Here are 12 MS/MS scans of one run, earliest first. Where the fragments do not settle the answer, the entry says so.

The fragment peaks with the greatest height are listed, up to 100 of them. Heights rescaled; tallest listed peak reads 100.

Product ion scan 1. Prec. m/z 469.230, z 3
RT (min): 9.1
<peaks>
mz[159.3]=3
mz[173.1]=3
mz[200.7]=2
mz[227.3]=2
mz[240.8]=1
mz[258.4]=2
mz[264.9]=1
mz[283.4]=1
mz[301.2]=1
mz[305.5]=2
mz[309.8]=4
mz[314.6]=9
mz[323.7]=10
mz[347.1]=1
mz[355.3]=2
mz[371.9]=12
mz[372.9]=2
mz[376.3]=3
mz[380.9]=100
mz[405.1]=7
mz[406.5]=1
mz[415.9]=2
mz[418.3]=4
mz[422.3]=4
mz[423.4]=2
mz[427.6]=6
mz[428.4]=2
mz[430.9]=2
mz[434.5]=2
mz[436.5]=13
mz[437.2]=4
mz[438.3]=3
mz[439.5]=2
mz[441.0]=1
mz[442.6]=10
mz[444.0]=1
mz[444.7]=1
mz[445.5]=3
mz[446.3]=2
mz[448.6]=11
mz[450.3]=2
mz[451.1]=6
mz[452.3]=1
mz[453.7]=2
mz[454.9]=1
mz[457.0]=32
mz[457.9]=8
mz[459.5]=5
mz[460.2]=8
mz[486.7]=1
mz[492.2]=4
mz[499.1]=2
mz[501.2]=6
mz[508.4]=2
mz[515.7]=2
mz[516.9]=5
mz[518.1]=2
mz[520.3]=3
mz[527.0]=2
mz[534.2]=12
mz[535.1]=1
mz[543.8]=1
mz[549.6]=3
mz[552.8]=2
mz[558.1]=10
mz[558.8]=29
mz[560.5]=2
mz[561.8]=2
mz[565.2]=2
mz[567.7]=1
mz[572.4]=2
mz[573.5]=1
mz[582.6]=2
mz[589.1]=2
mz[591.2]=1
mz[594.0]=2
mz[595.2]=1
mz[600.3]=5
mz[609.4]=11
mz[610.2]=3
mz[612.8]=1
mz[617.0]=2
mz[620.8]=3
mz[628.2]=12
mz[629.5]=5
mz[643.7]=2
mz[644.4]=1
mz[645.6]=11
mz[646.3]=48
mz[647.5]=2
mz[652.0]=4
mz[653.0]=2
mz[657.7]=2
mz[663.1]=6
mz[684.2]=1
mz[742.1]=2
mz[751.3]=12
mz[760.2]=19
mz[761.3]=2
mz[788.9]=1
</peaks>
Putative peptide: no peptide assigned

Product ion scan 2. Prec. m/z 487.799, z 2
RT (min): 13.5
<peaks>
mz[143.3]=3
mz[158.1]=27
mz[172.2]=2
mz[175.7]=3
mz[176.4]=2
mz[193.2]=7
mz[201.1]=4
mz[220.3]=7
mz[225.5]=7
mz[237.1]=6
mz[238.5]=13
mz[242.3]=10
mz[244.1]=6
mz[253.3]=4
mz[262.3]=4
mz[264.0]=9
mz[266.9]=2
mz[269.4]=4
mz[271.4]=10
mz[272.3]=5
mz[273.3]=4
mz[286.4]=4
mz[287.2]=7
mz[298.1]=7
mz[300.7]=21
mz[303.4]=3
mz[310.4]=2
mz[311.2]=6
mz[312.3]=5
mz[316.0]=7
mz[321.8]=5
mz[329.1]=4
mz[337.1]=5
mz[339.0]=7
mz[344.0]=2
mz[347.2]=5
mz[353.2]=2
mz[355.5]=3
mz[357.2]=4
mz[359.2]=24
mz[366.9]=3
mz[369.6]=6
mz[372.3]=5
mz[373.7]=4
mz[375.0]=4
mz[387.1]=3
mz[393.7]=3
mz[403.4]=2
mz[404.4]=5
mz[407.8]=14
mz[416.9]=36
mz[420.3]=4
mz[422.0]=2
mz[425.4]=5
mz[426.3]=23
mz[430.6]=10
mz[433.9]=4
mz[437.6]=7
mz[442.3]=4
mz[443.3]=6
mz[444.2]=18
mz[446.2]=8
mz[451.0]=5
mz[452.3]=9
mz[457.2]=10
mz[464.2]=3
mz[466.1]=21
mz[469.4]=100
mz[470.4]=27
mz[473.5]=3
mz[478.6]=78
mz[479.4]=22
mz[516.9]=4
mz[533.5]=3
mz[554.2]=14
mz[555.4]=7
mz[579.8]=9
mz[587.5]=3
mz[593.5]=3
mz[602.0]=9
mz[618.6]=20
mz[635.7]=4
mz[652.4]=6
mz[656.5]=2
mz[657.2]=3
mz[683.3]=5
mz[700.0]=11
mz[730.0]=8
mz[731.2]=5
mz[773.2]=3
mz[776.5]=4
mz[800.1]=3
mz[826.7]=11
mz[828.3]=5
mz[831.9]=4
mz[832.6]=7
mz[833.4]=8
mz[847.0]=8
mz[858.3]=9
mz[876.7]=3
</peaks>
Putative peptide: AATIETLKK
Confidence in the match: likely
Explained peaks: 244.1: b3; 416.9: y7^2; 452.3: y8^2; 478.6: p-18^2; 618.6: y5; 832.6: y7

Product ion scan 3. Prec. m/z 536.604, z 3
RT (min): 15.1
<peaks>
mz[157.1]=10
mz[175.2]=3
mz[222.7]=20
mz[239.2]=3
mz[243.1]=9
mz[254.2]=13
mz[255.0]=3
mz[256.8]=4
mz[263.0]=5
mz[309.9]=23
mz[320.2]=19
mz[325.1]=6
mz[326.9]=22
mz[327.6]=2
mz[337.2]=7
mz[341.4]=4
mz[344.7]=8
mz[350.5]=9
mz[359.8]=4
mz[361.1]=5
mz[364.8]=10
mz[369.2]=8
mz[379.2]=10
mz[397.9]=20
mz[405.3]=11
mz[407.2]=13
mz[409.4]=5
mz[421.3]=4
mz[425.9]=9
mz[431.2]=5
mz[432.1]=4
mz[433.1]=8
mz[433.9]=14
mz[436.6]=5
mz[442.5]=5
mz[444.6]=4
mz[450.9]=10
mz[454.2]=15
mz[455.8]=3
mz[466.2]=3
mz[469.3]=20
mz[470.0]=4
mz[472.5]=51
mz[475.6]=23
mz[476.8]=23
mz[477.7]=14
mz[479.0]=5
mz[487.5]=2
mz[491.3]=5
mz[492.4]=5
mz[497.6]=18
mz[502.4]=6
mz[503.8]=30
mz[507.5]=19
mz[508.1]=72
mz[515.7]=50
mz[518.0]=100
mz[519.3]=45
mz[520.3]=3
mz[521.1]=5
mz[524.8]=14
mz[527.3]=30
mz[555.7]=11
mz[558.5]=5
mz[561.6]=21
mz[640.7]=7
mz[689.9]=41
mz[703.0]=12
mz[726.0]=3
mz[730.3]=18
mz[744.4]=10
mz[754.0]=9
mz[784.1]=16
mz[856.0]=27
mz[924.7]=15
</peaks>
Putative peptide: no reliable match

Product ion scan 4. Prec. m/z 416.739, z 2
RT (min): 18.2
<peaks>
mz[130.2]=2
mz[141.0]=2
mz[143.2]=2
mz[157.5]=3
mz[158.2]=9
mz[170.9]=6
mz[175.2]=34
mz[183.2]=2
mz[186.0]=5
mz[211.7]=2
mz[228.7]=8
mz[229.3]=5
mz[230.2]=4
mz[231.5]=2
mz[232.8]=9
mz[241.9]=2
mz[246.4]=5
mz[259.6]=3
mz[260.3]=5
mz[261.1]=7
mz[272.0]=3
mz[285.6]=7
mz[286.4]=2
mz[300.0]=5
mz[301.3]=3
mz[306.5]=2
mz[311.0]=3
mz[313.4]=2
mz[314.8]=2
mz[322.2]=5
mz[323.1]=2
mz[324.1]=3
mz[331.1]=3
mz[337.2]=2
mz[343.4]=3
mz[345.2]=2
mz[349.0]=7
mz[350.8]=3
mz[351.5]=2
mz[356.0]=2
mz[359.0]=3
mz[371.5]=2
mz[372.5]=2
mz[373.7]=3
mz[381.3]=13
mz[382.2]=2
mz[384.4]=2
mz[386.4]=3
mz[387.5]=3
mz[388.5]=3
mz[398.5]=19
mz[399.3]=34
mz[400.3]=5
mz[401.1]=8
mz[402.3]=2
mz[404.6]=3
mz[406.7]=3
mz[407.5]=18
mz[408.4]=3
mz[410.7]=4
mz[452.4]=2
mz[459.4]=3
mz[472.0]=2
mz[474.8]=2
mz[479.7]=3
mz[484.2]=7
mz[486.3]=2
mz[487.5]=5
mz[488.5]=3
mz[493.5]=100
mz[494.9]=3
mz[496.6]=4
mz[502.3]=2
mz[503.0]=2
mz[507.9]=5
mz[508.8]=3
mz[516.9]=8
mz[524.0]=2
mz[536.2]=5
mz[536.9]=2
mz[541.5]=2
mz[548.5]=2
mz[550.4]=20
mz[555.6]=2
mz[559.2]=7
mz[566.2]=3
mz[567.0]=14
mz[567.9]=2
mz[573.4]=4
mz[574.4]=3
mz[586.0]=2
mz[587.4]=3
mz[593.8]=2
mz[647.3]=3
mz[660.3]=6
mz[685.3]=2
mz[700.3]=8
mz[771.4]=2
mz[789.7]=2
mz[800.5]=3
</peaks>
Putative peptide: unidentified

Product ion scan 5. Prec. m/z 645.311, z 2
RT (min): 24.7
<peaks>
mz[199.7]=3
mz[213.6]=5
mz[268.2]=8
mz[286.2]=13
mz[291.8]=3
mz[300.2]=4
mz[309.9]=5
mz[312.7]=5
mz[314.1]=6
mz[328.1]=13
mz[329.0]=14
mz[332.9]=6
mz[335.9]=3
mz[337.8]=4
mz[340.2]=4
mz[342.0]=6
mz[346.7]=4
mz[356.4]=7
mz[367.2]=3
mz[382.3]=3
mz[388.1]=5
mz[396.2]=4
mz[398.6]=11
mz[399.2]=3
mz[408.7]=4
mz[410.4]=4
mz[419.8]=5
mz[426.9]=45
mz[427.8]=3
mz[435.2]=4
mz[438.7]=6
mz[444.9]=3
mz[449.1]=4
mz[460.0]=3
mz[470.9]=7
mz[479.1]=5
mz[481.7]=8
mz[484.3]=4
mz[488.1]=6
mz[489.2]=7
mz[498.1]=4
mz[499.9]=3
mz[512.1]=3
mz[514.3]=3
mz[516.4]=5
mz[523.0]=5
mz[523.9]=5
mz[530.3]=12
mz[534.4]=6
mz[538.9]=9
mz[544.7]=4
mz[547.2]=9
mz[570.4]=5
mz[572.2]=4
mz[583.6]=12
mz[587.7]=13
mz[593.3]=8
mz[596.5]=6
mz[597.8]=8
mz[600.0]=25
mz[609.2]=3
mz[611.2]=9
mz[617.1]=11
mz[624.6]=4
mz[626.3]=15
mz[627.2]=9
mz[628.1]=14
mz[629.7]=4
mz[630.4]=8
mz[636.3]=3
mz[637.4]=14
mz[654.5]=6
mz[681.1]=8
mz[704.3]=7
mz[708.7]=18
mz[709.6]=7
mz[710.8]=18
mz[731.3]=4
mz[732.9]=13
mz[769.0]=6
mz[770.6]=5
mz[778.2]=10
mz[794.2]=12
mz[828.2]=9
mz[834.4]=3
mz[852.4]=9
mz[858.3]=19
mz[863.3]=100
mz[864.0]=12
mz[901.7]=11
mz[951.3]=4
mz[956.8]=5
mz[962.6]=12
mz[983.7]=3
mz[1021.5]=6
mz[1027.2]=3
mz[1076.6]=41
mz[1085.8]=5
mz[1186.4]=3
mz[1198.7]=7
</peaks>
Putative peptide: NVNVPGEEEFR
Confidence in the match: possible
Explained peaks: 300.2: a3; 328.1: b3; 399.2: a4; 426.9: b4; 427.8: b4+i; 481.7: y8^2; 538.9: y9^2; 863.3: y7; 962.6: y8; 1076.6: y9

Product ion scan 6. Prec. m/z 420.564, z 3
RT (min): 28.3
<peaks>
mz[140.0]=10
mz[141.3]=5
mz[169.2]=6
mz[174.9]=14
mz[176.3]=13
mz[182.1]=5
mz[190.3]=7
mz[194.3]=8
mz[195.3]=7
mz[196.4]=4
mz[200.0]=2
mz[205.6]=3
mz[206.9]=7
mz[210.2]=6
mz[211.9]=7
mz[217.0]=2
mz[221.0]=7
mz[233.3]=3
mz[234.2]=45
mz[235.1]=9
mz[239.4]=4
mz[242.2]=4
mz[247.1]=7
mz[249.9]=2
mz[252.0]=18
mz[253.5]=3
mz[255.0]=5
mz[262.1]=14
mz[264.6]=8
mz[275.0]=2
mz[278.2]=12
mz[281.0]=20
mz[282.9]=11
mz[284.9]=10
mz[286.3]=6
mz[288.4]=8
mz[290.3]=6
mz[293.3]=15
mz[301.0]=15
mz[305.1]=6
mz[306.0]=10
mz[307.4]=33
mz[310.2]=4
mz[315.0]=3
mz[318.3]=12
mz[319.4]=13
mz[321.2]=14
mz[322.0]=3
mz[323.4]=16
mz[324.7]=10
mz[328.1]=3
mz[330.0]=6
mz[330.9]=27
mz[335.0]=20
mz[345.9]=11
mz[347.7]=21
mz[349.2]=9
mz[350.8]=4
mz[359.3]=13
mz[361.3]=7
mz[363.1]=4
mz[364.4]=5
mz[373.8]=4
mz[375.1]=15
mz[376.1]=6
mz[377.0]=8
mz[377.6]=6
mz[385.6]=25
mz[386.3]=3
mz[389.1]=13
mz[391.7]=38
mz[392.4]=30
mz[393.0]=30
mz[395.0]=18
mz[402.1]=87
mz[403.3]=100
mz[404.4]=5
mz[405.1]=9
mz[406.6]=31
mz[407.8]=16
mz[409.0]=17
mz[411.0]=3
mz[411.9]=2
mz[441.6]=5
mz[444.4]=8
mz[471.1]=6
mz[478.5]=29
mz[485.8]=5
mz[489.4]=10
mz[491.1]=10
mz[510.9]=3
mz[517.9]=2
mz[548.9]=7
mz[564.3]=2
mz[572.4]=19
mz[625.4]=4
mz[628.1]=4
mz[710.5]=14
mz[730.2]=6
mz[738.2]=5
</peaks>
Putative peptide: no confident match

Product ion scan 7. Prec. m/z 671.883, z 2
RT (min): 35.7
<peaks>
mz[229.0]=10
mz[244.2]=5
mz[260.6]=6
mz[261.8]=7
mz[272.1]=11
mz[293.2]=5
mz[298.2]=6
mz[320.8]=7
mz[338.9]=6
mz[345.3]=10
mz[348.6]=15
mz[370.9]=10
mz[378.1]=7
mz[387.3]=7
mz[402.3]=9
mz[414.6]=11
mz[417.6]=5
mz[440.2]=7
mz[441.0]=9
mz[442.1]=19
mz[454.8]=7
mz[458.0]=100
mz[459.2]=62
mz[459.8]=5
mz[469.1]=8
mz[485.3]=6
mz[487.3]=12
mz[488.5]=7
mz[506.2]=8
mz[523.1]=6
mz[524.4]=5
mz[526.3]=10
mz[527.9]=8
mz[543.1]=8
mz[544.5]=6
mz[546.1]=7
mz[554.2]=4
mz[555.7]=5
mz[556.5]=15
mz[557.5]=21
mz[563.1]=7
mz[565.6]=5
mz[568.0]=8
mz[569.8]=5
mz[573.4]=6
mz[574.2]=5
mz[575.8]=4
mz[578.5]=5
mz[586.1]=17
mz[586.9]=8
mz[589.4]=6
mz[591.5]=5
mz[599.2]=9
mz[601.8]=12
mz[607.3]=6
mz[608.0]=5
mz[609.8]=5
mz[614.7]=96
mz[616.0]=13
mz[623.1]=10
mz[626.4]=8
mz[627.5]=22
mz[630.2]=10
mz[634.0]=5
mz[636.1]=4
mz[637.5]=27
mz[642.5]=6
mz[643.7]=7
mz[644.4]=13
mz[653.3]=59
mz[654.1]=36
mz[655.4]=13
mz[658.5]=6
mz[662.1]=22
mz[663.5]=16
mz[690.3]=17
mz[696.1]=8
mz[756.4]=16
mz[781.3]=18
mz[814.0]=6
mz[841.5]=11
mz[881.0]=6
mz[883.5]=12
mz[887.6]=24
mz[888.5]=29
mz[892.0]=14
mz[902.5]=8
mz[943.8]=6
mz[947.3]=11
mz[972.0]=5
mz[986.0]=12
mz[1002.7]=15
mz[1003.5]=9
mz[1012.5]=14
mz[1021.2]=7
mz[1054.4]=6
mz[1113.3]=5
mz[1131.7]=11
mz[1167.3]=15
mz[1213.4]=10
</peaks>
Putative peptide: none found

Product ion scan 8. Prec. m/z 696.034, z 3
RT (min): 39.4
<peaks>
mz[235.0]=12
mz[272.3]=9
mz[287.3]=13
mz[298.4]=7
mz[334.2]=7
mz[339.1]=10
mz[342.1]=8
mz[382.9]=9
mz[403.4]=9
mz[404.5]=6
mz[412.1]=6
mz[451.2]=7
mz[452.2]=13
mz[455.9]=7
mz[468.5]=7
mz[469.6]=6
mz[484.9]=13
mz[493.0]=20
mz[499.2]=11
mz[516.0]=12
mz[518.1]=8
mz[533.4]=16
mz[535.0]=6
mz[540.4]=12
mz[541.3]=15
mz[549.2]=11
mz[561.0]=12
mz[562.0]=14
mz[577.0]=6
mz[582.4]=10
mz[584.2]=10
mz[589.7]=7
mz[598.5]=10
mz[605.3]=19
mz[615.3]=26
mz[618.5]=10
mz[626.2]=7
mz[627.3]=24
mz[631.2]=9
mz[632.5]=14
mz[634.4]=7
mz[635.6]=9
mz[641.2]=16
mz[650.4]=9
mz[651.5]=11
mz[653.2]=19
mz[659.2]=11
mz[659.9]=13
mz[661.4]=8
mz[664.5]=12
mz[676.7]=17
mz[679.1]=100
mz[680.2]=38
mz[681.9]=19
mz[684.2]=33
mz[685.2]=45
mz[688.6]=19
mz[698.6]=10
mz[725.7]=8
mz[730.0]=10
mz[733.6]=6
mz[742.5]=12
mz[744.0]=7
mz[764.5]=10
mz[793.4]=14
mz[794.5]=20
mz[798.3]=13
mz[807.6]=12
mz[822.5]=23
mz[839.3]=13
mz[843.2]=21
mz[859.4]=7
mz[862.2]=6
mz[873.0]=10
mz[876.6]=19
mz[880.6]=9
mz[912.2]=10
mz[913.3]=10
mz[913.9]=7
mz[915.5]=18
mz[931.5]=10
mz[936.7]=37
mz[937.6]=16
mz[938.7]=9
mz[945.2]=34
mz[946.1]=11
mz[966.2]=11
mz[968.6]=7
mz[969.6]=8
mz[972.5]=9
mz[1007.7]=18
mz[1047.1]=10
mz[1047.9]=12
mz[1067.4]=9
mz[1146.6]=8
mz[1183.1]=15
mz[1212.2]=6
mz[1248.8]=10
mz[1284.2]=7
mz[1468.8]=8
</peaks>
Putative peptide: none found

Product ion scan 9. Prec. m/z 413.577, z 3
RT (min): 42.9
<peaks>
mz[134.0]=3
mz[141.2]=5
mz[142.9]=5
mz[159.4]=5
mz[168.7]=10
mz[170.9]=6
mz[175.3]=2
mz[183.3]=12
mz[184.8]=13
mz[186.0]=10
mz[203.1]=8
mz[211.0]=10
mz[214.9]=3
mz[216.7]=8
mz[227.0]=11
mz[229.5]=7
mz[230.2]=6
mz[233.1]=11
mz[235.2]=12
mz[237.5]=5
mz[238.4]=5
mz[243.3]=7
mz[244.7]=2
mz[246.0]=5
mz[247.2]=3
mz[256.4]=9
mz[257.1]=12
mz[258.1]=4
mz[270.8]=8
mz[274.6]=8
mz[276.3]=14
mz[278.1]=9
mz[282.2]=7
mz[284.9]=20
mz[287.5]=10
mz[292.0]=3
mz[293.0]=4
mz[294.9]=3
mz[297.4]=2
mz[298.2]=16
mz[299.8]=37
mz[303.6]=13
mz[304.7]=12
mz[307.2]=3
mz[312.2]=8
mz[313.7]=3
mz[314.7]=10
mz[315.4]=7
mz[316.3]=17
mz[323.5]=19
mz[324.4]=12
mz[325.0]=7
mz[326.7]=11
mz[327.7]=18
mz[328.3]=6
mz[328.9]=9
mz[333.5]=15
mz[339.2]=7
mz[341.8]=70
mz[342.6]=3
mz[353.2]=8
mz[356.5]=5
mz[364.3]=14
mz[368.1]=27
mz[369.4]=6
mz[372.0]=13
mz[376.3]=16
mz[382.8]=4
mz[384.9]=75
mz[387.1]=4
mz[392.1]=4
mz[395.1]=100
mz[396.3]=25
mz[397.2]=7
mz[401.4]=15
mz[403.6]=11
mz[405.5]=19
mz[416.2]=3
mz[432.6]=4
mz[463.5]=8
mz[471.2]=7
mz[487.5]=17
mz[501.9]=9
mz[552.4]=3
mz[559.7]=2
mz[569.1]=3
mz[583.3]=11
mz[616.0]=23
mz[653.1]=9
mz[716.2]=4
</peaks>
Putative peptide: no peptide assigned

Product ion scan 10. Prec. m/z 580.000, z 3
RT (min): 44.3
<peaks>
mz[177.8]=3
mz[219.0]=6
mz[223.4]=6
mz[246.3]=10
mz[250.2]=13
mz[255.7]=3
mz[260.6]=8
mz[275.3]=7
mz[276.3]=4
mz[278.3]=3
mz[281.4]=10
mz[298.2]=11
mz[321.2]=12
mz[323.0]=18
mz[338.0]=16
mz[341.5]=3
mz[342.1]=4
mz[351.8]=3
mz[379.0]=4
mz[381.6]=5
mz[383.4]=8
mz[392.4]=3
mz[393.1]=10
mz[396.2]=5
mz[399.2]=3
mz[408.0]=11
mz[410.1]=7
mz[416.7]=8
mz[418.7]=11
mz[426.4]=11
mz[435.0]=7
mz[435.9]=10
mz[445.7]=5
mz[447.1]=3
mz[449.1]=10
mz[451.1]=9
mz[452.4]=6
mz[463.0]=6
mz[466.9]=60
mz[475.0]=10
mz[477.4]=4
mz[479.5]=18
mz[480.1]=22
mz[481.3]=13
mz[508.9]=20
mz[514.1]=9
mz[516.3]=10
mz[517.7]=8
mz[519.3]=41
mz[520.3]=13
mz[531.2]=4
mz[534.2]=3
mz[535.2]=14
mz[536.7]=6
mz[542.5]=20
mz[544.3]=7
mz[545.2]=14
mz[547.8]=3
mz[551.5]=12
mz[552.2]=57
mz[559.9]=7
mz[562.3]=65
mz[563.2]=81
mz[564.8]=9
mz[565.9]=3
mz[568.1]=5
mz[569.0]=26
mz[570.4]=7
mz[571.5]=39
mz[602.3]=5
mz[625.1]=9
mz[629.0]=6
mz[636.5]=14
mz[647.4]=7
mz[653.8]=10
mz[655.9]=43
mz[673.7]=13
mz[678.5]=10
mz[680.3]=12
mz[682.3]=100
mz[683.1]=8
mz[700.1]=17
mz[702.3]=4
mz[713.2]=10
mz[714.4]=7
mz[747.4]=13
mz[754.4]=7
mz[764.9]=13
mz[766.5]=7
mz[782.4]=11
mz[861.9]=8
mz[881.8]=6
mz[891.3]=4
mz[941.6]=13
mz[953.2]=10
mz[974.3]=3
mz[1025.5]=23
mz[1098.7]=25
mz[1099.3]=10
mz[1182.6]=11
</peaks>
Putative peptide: none found

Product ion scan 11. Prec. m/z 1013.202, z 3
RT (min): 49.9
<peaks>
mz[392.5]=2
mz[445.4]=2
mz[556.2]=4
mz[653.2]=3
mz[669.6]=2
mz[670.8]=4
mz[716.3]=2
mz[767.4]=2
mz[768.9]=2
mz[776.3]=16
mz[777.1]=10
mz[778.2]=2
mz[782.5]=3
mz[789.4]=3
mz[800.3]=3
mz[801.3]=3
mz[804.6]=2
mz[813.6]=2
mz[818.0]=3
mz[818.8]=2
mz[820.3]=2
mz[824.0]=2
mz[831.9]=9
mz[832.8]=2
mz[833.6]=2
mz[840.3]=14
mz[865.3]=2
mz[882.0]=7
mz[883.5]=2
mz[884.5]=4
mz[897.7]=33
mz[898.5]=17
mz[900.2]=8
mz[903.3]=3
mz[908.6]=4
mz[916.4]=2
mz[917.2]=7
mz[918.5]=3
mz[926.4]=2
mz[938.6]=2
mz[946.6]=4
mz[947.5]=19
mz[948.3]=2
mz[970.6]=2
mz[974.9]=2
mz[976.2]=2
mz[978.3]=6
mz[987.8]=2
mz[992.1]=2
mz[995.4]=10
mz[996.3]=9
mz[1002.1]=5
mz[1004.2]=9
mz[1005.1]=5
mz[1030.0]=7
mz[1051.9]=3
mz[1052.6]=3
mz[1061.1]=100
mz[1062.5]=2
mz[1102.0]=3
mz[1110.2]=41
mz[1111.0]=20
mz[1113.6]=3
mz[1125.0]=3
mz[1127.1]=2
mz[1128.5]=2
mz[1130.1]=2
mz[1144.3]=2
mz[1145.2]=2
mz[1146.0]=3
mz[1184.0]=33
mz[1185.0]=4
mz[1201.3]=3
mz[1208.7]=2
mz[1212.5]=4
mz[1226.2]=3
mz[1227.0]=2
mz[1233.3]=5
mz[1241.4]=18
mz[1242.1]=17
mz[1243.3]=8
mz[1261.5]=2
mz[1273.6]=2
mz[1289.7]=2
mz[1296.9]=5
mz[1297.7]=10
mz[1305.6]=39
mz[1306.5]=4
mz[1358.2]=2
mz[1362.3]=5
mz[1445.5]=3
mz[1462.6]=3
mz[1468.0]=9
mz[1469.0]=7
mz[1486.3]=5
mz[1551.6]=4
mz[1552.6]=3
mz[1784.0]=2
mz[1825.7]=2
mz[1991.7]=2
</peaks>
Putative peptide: not identified

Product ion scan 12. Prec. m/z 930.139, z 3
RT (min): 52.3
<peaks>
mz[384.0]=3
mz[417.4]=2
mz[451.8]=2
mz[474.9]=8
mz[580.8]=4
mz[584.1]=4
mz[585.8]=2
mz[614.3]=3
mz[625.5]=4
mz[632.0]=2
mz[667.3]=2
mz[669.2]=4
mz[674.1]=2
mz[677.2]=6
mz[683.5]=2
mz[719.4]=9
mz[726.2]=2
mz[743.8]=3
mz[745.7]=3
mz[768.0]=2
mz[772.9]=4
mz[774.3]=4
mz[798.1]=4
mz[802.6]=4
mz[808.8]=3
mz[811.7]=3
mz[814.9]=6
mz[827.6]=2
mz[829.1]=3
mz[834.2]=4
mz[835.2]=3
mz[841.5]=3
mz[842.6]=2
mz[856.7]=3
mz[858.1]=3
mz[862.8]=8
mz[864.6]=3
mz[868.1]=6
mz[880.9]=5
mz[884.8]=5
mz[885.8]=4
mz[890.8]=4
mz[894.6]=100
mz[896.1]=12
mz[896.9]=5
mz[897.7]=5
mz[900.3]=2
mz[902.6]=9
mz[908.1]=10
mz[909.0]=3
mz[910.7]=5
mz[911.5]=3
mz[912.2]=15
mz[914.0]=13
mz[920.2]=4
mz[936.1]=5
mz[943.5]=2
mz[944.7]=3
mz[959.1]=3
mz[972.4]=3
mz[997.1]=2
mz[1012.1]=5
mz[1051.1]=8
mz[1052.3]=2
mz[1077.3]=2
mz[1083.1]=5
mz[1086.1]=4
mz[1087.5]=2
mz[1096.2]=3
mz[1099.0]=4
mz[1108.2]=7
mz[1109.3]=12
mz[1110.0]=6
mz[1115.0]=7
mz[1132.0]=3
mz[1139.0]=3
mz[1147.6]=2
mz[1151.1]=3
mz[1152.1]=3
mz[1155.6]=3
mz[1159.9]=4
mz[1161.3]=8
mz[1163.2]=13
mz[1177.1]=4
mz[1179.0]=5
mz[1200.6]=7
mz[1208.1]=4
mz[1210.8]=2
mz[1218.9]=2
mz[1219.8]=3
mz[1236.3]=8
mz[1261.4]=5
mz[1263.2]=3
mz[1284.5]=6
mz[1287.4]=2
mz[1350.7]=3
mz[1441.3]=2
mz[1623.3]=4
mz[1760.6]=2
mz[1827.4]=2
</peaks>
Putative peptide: no reliable match

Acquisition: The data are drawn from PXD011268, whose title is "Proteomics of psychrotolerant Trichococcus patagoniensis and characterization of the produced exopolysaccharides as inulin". The sample comes from Trichococcus patagoniensis. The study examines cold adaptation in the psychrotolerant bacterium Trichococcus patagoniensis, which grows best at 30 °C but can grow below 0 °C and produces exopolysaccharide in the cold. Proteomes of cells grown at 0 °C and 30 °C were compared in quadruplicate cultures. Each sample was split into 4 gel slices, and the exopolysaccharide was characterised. Experimental condition: strain: DSM 18806T; material: cells; treatment: growth at 0 °C; extract: French press lysate, in-gel tryptic digest; fraction: gel slice b. Protein digestion was performed with trypsin. Fragment spectra were generated by CID and measured on LTQ Orbitrap. Fragments were measured at unit resolution, so match them within 0.5 m/z.